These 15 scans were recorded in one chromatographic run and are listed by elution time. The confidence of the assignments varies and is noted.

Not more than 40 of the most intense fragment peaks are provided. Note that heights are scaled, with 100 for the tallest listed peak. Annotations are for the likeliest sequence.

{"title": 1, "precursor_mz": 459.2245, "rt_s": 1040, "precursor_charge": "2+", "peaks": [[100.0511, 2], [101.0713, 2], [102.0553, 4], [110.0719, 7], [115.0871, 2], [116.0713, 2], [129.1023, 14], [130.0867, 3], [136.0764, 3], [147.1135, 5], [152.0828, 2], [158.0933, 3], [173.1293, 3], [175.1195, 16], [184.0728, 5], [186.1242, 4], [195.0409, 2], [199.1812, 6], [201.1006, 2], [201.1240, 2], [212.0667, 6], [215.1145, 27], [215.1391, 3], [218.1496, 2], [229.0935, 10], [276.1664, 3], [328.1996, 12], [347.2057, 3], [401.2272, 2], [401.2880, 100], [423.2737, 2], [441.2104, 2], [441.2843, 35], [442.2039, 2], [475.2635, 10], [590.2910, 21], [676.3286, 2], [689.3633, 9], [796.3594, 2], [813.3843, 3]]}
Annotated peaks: {"y(5)": 590.2910, "y(1)": 175.1195, "b(2)": 229.0935, "y(4)": 475.2635, "y(6)": 689.3633, "b(2)-NH3": 212.0667, "y(3)": 347.2057, "y(2)": 276.1664, "y(1)-NH3": 158.0933, "a(2)": 201.1006, "immonium Q": 101.0713}
Best candidate: NNVDQATR
Match confidence: confident
Molecular formula: C35H60N14O15
Explained intensity: 24%
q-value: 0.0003

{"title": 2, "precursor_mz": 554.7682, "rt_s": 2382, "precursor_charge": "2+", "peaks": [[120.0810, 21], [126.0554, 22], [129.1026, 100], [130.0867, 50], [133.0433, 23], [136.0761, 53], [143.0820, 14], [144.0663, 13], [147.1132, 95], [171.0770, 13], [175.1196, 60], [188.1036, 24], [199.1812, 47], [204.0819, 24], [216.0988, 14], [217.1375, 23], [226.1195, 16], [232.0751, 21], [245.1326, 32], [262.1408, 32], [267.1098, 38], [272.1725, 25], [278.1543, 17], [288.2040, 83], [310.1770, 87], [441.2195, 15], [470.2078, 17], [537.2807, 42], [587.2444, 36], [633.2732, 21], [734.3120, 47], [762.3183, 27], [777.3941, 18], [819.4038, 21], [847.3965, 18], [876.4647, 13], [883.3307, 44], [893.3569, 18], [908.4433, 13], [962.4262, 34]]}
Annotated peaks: {"y(1)-H2O": 129.1026, "y(1)": 147.1132, "y(1)-NH3": 130.0867, "b(6)": 734.3120, "b(5)": 587.2444, "b(8)": 962.4262, "y(2)": 262.1408, "immonium F": 120.0810, "a(7)": 819.4038, "b(7)": 847.3965}
Best candidate: GEREDFLDK
Match confidence: confident
Molecular formula: C47H73N13O18
Explained intensity: 34%
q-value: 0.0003
Likely interfering peptide: NTMEYC(+57.02)YK (2+, m/z 554.73): b(2) 216.0988, y(2) 310.1770, y(3) 470.2078, y(4) 633.2732, y(5) 762.3183, y(6) 893.3569

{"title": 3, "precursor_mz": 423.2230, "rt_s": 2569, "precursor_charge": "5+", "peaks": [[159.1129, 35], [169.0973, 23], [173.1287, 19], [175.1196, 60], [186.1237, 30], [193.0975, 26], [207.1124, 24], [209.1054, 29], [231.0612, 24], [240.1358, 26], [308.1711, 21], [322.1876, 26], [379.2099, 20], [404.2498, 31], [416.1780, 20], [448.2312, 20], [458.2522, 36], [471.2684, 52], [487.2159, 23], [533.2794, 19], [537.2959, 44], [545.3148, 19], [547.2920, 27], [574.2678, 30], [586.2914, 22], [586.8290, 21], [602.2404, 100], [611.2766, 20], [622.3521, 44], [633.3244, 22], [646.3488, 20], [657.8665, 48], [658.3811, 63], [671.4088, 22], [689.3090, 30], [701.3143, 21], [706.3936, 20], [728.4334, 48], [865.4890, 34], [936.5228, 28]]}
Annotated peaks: {"y(15)^3": 471.2684, "y(8)": 728.4334, "y(14)^2": 657.8665, "y(11)^2": 537.2959, "y(13)^2": 622.3521, "y(9)": 865.4890, "y(4)": 404.2498, "y(10)": 936.5228, "PAA internal": 240.1358, "b(6)": 586.2914, "y(7)": 671.4088, "b(7)": 701.3143, "AVH internal": 308.1711, "y(12)^2": 586.8290, "y(15)^2": 706.3936, "AAVH internal": 379.2099, "GKDD internal": 416.1780, "y(17)^3": 533.2794}
Best candidate: VGKDDADPAAVHAHGPGLGTVK
Match confidence: confident
Molecular formula: C91H146N28O30
Explained intensity: 43%
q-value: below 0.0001

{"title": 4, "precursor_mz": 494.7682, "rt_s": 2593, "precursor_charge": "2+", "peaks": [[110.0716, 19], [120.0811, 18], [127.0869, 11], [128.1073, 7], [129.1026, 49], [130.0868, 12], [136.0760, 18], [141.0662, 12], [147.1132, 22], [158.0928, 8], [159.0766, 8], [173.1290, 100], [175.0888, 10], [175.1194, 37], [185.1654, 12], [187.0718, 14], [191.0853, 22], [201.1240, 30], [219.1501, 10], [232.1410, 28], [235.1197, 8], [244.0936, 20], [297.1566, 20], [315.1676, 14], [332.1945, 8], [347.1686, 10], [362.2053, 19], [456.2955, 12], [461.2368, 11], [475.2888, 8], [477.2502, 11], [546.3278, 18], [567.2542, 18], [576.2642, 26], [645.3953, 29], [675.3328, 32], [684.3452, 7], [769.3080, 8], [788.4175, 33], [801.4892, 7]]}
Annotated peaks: {"a(2)": 173.1290, "y(1)-H2O": 129.1026, "y(7)": 788.4175, "y(6)": 675.3328, "b(2)": 201.1240, "y(5)": 576.2642, "y(1)": 147.1132, "y(3)-NH3": 315.1676, "y(1)-NH3": 130.0868, "y(4)": 461.2368, "y(3)": 332.1945}
Best candidate: SIIVDENAK
Match confidence: confident
Molecular formula: C42H73N11O16
Explained intensity: 44%
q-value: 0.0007
Likely interfering peptide: ADGVVAISQK (2+, m/z 494.28): b(2) 187.0718, b(3) 244.0936, y(3) 362.2053, y(4) 475.2888, y(5) 546.3278, y(6) 645.3953, y(8) 801.4892

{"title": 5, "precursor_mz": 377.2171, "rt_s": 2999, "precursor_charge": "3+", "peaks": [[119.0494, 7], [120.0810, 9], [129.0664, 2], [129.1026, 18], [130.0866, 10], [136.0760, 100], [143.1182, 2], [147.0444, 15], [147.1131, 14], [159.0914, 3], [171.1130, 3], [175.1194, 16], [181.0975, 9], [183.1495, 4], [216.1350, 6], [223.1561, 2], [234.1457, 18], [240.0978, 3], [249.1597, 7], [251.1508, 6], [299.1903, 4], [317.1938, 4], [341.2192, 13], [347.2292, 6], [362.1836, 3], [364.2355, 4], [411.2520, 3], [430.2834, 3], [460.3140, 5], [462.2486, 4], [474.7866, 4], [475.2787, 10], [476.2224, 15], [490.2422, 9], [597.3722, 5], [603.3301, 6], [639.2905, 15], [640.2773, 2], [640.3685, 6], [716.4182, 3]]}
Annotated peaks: {"immonium Y": 136.0760, "y(1)-H2O": 129.1026, "y(2)": 234.1457, "y(1)": 147.1131, "y(1)-NH3": 130.0866, "y(8)-NH3^2": 475.2787, "y(2)-H2O": 216.1350, "LH internal": 251.1508, "y(3)": 347.2292, "y(5)": 597.3722, "y(4)": 460.3140, "LHL internal": 364.2355, "y(8)-H2O^2": 474.7866, "y(5)^2": 299.1903, "y(7)-NH3^2": 411.2520, "LH-CO internal": 223.1561}
Best candidate: YQQLHLISK
Match confidence: confident
Molecular formula: C52H84N14O14
Explained intensity: 57%
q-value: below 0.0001

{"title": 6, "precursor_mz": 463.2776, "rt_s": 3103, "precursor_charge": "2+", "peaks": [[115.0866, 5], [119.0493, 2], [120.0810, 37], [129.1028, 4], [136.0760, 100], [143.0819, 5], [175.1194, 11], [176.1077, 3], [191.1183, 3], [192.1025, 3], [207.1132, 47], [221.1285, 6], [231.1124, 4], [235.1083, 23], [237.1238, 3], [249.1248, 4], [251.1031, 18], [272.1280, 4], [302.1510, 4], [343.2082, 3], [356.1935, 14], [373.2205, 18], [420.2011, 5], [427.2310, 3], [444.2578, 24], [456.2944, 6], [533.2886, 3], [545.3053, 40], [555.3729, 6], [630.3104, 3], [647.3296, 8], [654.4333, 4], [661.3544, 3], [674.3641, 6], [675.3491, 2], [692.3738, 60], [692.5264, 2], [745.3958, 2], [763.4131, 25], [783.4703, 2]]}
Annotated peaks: {"y(1)": 175.1194, "y(4)": 456.2944, "b(2)": 143.0819, "a(2)": 115.0866, "b(3)": 272.1280, "y(6)": 654.4333, "y(3)": 343.2082, "y(7)": 783.4703}
Best candidate: AAEVVLAPR
Match confidence: probable
Molecular formula: C41H72N12O12
Explained intensity: 8%
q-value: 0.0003

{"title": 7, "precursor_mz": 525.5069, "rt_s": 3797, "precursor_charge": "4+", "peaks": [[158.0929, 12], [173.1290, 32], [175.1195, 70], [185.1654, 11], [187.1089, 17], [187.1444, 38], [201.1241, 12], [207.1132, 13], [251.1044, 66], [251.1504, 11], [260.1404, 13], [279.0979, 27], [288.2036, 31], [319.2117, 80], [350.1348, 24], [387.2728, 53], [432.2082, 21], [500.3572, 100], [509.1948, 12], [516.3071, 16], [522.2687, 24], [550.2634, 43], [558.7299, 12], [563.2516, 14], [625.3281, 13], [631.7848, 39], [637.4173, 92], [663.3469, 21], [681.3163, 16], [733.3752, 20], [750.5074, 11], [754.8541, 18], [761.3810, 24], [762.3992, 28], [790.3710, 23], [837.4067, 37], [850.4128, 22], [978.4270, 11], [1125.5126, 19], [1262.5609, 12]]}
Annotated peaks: {"y(10)^2": 631.7848, "y(13)^2": 790.3710, "y(7)^2": 432.2082, "y(9)": 1125.5126, "y(12)^2": 754.8541, "y(11)^2": 681.3163, "y(9)^2": 563.2516, "y(10)": 1262.5609, "y(8)": 978.4270}
Best candidate: IKDYAFVHFDDRDC(+57.02)AVK
Match confidence: probable
Molecular formula: C94H139N25O28S
Explained intensity: 15%
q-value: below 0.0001

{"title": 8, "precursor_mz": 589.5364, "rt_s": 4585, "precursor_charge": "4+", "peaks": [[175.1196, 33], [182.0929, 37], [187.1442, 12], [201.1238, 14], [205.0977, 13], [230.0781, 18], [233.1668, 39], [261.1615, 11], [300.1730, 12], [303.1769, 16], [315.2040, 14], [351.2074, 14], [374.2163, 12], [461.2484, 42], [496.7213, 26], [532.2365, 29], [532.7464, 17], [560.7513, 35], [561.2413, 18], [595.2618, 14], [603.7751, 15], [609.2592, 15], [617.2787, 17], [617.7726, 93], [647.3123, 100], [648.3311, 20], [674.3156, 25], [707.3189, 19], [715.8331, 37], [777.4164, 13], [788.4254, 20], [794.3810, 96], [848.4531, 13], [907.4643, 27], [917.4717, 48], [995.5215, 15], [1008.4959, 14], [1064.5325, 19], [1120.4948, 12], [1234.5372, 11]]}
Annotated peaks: {"y(7)": 647.3123, "y(8)": 794.3810, "b(12)^2": 617.7726, "y(5)": 461.2484, "IF-CO internal": 233.1668, "b(14)-H2O^2": 715.8331, "b(11)^2": 560.7513, "y(1)": 175.1196, "b(10)^2": 532.2365, "y(9)": 907.4643, "b(9)^2": 496.7213, "b(13)^2": 674.3156, "b(2)": 230.0781, "b(5)": 617.2787, "y(3)": 303.1769, "b(12)-NH3^2": 609.2592, "FG internal": 205.0977, "b(11)": 1120.4948, "y(4)": 374.2163, "b(12)": 1234.5372, "IF internal": 261.1615}
Best candidate: DNIHHFGGNAGNLTIFGESAGAR
Match confidence: confident
Molecular formula: C101H151N33O33
Explained intensity: 67%
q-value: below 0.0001

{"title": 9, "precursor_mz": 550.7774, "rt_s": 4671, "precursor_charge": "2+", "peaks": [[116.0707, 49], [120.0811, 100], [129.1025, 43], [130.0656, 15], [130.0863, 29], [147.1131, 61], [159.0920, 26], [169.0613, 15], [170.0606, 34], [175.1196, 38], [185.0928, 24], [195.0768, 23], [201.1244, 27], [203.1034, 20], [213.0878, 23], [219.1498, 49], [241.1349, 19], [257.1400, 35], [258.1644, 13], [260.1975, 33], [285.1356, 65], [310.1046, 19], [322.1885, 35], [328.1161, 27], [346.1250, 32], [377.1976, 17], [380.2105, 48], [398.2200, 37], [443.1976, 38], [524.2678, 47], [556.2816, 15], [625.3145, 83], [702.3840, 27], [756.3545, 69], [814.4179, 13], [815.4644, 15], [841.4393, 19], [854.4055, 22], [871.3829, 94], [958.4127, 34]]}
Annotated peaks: {"immonium F": 120.0811, "y(1)": 147.1131, "a(2)": 219.1498, "y(1)-H2O": 129.1025, "y(1)-NH3": 130.0863, "y(7)": 854.4055}
Best candidate: FVESFMNVK
Match confidence: probable
Molecular formula: C51H77N11O14S
Explained intensity: 21%
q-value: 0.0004

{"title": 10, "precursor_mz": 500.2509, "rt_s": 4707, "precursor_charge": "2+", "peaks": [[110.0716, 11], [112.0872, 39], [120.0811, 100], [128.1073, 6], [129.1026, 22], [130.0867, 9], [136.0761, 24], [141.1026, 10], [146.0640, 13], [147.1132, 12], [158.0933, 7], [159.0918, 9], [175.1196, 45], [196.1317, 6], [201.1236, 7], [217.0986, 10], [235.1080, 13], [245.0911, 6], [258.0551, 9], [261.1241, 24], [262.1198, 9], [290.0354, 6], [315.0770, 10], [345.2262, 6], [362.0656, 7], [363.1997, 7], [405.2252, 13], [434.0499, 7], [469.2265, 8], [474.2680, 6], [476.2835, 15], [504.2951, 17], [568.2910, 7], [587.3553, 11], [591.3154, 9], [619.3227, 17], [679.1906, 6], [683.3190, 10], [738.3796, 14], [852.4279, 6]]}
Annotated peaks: {"immonium F": 120.0811, "y(1)": 175.1196, "immonium R-NH3": 112.0872, "y(4)": 476.2835, "y(6)": 738.3796, "b(2)": 262.1198, "y(5)": 591.3154, "y(1)-NH3": 158.0933, "y(3)": 363.1997, "y(7)": 852.4279, "b(2)-NH3": 245.0911}
Best candidate: FNFDLSTR
Match confidence: confident
Molecular formula: C45H66N12O14
Explained intensity: 45%
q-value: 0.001

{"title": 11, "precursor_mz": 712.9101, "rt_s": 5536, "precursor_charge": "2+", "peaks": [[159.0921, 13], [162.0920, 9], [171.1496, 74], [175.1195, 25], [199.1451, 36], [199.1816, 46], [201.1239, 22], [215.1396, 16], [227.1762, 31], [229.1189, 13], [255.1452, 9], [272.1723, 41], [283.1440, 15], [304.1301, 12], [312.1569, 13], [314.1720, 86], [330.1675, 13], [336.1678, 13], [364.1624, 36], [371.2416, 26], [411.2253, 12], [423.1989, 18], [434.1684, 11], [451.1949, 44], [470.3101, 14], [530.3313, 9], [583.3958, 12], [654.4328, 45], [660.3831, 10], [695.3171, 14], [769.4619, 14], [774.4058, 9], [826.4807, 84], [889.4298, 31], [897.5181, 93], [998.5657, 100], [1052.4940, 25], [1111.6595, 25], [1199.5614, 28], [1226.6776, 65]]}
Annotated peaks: {"y(10)": 998.5657, "y(9)": 897.5181, "b(3)": 314.1720, "y(8)": 826.4807, "a(2)": 171.1496, "y(12)": 1226.6776, "y(6)": 654.4328, "y(2)": 272.1723, "b(2)": 199.1451, "y(3)": 371.2416, "y(11)": 1111.6595, "y(1)": 175.1195, "DL-CO internal": 201.1239, "LT internal": 215.1396, "y(4)": 470.3101, "y(7)": 769.4619, "DLT-H2O internal": 312.1569, "DL internal": 229.1189, "DLT internal": 330.1675, "y(5)": 583.3958, "y(2)-NH3": 255.1452}
Best candidate: VVDLTAGDALVVPR
Match confidence: confident
Molecular formula: C63H109N17O20
Explained intensity: 68%
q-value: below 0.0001
Likely interfering peptide: LLFYDEDGNLVK (2+, m/z 713.37): b(2) 227.1762, y(5) 530.3313, y(7) 774.4058, y(8) 889.4298, y(9) 1052.4940, y(10) 1199.5614

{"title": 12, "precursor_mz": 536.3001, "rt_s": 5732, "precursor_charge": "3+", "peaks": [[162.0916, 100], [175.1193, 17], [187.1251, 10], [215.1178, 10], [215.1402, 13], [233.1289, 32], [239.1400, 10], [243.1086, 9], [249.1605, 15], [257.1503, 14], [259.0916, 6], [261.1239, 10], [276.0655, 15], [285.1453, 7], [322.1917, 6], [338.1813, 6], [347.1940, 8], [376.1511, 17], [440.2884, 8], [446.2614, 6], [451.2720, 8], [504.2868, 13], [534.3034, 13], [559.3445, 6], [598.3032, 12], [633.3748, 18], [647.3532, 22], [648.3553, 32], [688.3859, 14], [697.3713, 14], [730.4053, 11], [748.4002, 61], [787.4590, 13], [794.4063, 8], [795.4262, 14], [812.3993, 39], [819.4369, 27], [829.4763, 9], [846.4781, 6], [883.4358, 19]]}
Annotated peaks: {"a(2)": 249.1605, "y(4)": 504.2868, "y(4)-CH4SO": 440.2884, "y(7)": 846.4781}
Best candidate: LYEELLDKVPM(+15.99)LK
Match confidence: possible

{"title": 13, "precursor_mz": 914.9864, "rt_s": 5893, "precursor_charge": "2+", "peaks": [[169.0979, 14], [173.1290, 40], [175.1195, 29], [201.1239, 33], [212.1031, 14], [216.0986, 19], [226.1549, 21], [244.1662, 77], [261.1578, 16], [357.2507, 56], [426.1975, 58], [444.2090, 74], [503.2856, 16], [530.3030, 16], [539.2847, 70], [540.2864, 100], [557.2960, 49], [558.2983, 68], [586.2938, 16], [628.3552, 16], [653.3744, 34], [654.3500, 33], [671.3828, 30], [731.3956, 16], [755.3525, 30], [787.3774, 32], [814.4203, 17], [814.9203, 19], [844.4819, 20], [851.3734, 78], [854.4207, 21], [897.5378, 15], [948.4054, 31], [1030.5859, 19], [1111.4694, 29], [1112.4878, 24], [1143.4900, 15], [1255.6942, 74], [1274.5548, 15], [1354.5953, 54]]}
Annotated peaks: {"y(11)": 1255.6942, "a(2)": 173.1290, "b(2)": 201.1239, "y(7)": 844.4819, "y(15)^2": 814.9203, "y(9)": 1030.5859, "y(2)": 261.1578, "y(4)": 503.2856, "y(11)^2": 628.3552, "y(6)": 731.3956}
Best candidate: TVSATNPQSVIEVIENK
Match confidence: probable
Molecular formula: C78H133N21O29
Explained intensity: 19%
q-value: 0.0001

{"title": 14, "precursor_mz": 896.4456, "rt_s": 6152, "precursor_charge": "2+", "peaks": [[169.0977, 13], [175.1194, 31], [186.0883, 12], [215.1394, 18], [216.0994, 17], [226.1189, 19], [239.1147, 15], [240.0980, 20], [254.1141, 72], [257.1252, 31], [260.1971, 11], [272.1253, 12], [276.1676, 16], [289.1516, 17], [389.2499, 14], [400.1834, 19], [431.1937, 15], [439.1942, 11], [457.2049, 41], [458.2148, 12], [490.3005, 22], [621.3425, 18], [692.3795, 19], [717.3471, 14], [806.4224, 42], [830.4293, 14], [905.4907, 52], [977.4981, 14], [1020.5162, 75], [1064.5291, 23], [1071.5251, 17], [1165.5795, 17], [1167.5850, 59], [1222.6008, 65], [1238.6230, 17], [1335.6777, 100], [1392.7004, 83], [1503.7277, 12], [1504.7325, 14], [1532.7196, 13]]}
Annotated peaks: {"y(12)": 1335.6777, "y(13)": 1392.7004, "y(9)": 1020.5162, "b(2)-H2O": 254.1141, "y(10)": 1167.5850, "y(8)": 905.4907, "y(7)": 806.4224, "b(4)": 457.2049, "QQ internal": 257.1252, "y(1)": 175.1194, "y(4)": 490.3005, "y(6)": 692.3795, "b(3)": 400.1834, "GPA internal": 226.1189, "TL internal": 215.1394, "y(5)": 621.3425, "y(11)": 1238.6230, "y(2)": 276.1676, "PAFD internal": 431.1937, "y(14)-NH3+i": 1504.7325, "y(3)": 389.2499, "PA internal": 169.0977, "b(2)": 272.1253, "QG internal": 186.0883, "y(14)-NH3": 1503.7277, "b(4)-H2O": 439.1942}
Best candidate: (+42.01)-TQQGPAFDVNAMTLTR
Match confidence: probable
Molecular formula: C76H122N22O26S
Explained intensity: 76%
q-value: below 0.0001

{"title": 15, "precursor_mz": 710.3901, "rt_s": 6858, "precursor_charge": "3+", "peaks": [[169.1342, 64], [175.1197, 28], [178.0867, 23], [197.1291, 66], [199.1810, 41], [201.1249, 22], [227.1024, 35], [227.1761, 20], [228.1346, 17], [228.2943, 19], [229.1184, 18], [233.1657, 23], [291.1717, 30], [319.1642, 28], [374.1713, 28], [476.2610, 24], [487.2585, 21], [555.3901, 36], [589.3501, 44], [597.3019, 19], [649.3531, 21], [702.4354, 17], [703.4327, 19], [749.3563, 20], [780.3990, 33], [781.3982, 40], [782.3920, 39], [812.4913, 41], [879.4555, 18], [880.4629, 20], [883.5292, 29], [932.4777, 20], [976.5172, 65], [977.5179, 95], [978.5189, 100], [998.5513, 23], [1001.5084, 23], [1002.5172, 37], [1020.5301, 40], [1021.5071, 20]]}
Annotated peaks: {"a(2)": 199.1810, "y(8)": 812.4913, "y(5)": 555.3901, "y(9)": 883.5292, "y(10)": 998.5513, "b(2)": 227.1761}
Best candidate: LLDGVPEFIFDAGAEPVIVK
Match confidence: probable
Molecular formula: C101H157N21O29
Explained intensity: 14%
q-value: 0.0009

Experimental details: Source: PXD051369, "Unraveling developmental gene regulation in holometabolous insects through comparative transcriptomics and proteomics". The analysed material came from Bombyx mori. Sample conditions: material: whole animal; time: pupa, day 3 post-pupation; stage: pupa. Proteolysis: trypsin. MS/MS on Orbitrap Exploris 480, fragmentation by HCD.